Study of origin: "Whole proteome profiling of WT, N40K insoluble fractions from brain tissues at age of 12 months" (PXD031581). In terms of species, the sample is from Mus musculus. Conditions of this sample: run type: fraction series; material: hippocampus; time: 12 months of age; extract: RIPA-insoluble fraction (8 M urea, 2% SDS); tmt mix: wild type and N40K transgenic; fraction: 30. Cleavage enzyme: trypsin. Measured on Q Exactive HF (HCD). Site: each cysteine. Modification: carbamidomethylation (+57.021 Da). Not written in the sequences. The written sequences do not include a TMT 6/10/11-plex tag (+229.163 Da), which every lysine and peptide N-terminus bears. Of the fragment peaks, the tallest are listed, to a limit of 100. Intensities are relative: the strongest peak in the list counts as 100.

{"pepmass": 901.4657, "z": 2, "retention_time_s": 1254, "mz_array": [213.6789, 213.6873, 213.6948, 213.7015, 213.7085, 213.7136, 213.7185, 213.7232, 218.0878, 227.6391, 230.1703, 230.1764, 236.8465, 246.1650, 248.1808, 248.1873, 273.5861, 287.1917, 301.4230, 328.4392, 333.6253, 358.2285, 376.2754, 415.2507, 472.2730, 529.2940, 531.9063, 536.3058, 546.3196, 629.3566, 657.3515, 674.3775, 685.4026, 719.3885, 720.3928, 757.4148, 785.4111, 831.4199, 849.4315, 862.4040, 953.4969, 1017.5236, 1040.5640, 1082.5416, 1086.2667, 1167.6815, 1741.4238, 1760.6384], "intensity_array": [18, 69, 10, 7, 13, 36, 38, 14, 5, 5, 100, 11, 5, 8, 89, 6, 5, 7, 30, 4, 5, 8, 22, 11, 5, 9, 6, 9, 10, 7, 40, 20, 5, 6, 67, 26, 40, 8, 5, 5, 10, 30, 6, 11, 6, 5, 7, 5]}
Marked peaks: 230.1703: cleaved tag | 287.1917: b1 | 358.2285: b2 | 376.2754: y1 | 415.2507: b3 | 472.2730: b4 | 529.2940: b5 | 536.3058: y2 | 629.3566: a6 | 657.3515: b6 | 720.3928: y4 | 757.4148: a7 | 785.4111: b7 | 831.4199: y5-H2O | 849.4315: y5 | 953.4969: b9 | 1017.5236: y7 | 1082.5416: b10
Top hit: GAGGGQQPAEPSCK
Estimated probability: 0.99
Could also be: n/a
Modifications: only the fixed ones
Monoisotopic mass: 1800.9194 Da
Explained intensity: 48%
Bond coverage: 11 of 13
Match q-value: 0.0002
Protein match: Alpha-2A adrenergic receptor (Adra2a, Q01338)
Protein positions: 191-204
Residues whose order the peaks leave open: P8-A9, P11-S12